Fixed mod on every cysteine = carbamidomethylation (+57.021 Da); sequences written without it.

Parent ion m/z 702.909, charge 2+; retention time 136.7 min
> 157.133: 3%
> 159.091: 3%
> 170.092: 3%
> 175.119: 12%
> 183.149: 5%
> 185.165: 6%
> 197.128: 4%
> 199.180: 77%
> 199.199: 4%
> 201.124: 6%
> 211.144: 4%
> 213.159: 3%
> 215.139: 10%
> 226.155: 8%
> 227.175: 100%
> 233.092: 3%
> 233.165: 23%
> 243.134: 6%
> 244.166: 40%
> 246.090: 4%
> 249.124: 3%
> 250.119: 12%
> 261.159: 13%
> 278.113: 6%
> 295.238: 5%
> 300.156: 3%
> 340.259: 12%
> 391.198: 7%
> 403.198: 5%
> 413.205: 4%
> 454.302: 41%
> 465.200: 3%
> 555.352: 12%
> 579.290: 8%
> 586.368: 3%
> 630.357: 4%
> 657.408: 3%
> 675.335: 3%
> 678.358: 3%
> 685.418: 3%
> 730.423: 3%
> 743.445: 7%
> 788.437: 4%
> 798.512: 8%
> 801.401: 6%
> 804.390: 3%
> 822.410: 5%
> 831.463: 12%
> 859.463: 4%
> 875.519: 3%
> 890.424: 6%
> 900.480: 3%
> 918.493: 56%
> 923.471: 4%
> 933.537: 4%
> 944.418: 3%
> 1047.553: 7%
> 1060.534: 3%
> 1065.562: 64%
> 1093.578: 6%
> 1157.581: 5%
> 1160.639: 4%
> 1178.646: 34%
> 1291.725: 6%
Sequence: ILIFSEFTPLPK
Chance of being right: 0.99
Also possible: n/a
Modifications: none; Chemical formula: C70H109N13O17; Calculated mass: 1403.8064 Da; Bonds covered: 8 of 11; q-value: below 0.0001; From protein: Hemolysin (hly3, O66507); Residues: 267-278; Stretches of unproven order: E6-F7, P9-L10, P11-K12
Fragment annotation: y2 = 244.166; y4 = 454.302; y5 = 555.352; y7 = 831.463; y8 = 918.493; y9 = 1065.562; y10 = 1178.646; y11 = 1291.725; b2 = 227.175; b3 = 340.259; y2-H2O = 226.155; y8-H2O = 900.480; y9-H2O = 1047.553; y10-H2O = 1160.639; a2 = 199.180; int(PL-CO) = 183.149; int(PL) = 211.144; int(IF-CO) = 233.165; int(FT) = 249.124; int(IF) = 261.159; int(SEFT) = 465.200

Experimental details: Species sampled: Aquifex aeolicus. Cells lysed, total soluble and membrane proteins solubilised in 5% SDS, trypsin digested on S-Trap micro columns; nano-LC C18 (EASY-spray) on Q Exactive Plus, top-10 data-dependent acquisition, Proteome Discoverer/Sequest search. Conditions of this sample: strain: VF5; material: cells; medium: SME mineral medium with thiosulfate under H2/CO2; time: late exponential phase; extract: total protein extract (5% SDS), S-Trap digestion. Digestion protease: trypsin. Fragmented by HCD.